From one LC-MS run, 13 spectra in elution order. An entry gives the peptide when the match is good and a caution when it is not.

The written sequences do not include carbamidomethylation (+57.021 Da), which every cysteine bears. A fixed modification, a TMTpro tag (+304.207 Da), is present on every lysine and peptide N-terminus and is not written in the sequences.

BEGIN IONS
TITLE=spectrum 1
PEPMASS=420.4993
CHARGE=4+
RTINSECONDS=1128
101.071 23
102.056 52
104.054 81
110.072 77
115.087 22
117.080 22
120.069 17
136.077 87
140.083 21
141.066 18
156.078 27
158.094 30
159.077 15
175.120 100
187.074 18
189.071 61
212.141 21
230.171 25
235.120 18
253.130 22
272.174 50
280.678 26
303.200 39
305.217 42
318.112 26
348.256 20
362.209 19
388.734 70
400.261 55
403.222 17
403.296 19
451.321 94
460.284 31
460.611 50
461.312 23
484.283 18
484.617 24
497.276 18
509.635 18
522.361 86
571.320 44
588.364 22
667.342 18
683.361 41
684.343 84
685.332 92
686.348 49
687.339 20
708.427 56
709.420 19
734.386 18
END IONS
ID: unassigned

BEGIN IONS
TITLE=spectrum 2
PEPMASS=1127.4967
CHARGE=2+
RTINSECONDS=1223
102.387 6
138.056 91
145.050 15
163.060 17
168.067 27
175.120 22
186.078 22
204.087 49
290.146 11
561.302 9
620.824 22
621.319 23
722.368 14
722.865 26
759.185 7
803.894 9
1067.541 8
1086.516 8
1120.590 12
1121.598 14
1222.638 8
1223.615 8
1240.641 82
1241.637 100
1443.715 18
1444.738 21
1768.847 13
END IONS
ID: unknown

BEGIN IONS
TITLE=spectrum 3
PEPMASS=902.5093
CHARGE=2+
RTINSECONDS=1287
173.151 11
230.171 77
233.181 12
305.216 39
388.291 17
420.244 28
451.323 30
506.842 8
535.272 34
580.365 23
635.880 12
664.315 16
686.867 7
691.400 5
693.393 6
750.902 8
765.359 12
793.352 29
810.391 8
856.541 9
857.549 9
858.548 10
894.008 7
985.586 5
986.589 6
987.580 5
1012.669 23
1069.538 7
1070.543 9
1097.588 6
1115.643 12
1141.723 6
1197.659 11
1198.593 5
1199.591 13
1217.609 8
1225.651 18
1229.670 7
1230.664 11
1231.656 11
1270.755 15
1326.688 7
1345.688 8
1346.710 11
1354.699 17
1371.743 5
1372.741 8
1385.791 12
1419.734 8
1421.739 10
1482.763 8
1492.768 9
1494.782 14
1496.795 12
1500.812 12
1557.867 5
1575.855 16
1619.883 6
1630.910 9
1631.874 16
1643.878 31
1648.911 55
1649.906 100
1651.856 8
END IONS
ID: DDQFILSTEK [more likely than not, 65%]; another sequence or form [less likely, 35%]
Fragment ions: 305.216 [intact tag]; 535.272 [b2]; 451.323 [y1]; 420.244 [b1]; 580.365 [y2]

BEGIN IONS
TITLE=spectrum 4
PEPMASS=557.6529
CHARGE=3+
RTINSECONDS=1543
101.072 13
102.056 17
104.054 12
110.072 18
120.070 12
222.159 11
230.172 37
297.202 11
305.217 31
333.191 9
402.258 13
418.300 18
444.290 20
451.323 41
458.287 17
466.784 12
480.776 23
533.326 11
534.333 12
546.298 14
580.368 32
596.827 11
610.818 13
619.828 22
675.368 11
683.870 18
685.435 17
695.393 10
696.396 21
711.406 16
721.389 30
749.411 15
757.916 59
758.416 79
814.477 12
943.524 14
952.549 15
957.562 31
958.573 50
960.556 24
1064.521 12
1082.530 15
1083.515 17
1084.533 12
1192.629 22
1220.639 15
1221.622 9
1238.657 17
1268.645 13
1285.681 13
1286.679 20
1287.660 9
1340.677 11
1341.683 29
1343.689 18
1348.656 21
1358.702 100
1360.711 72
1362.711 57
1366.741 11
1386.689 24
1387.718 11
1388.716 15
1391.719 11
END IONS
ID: RIQEEMEK [less likely, 35%]; another sequence or form [more likely than not, 65%]
Fragment ions: 451.323 [y1]; 580.368 [y2]; 305.217 [intact tag]; 960.556 [b5]; 480.776 [b5++]; 1192.629 [y7-H2O]; 685.435 [b3-NH3]; 102.056 [immonium E]; 711.406 [y3]; 1220.639 [b7]; 943.524 [b5-NH3]; 546.298 [b6++]; 610.818 [b7++]; 101.072 [immonium Q]; 104.054 [immonium M]; 814.477 [b4-NH3]; 596.827 [y7-H2O++]

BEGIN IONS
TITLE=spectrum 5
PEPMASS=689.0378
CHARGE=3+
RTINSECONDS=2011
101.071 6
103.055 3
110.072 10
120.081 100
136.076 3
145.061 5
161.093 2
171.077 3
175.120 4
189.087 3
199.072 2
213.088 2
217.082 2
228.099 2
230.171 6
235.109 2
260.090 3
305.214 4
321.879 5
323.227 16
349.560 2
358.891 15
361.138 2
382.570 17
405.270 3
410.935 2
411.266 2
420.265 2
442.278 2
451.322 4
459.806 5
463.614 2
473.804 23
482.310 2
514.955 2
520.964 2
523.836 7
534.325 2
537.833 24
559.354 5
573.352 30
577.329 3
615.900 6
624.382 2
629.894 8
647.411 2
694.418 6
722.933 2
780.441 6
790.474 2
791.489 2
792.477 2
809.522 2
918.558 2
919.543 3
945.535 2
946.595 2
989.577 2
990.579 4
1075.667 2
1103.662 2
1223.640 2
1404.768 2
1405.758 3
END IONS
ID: no reliable match

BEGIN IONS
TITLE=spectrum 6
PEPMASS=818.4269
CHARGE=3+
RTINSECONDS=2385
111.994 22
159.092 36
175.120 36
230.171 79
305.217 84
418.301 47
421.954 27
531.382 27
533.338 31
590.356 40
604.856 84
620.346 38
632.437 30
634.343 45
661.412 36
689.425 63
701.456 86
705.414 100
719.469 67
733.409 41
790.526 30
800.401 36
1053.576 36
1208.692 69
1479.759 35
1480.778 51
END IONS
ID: no peptide assigned

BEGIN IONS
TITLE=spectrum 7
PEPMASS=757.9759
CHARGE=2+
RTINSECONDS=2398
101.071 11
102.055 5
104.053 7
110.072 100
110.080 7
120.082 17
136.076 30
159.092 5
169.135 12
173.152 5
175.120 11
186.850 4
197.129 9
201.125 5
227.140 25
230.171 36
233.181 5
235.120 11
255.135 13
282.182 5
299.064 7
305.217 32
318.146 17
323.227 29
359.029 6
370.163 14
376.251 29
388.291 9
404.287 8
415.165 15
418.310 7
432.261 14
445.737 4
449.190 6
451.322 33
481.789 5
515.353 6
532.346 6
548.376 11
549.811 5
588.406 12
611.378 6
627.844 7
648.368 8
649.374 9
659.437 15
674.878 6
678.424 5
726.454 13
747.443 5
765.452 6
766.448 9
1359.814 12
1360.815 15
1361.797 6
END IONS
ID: unidentified

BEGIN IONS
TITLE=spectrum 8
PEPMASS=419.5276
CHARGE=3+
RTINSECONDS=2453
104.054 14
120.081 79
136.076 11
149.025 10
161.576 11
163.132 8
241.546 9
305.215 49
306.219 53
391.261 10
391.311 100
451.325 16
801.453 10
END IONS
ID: no reliable match

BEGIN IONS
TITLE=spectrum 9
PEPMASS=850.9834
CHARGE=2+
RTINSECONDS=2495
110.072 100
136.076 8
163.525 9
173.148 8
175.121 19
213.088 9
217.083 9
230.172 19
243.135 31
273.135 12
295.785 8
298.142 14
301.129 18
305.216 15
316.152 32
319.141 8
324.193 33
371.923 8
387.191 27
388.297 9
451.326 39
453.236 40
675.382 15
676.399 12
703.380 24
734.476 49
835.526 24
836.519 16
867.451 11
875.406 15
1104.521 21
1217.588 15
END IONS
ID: unidentified

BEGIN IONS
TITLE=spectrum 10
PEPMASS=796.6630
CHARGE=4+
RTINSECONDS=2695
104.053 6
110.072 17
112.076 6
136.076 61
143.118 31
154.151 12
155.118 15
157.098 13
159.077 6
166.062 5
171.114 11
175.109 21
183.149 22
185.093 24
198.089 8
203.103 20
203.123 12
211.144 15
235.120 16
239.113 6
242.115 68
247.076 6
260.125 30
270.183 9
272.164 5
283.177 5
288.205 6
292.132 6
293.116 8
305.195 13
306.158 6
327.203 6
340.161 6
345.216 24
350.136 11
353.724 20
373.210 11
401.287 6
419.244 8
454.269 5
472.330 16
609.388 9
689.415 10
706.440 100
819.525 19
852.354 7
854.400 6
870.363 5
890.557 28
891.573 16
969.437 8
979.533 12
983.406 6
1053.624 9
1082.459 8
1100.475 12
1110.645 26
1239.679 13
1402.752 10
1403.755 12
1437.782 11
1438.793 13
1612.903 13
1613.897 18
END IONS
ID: unassigned

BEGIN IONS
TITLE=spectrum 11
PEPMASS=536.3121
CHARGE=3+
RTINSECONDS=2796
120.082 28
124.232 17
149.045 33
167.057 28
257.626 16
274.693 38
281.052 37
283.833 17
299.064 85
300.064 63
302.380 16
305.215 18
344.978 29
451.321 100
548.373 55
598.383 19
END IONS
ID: no peptide assigned

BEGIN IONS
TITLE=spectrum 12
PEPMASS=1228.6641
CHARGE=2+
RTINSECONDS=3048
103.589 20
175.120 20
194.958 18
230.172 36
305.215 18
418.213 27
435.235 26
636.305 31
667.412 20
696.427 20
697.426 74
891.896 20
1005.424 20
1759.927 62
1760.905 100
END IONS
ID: not identified

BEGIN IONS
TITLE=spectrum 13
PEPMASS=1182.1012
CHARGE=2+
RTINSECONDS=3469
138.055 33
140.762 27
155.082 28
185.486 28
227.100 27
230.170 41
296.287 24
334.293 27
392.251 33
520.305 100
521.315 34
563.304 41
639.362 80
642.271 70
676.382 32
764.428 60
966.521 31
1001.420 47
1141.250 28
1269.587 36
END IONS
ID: EELSPASSGNAVYDFFIGR [about even, 60%]; another sequence or form [about even, 40%]
Fragment ions: 639.362 [y5]; 563.304 [b2]; 676.382 [b3]

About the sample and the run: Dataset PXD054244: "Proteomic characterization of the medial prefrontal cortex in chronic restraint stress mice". The sample comes from Mus musculus. Enzyme: trypsin. The spectra were recorded on Orbitrap Fusion Lumos.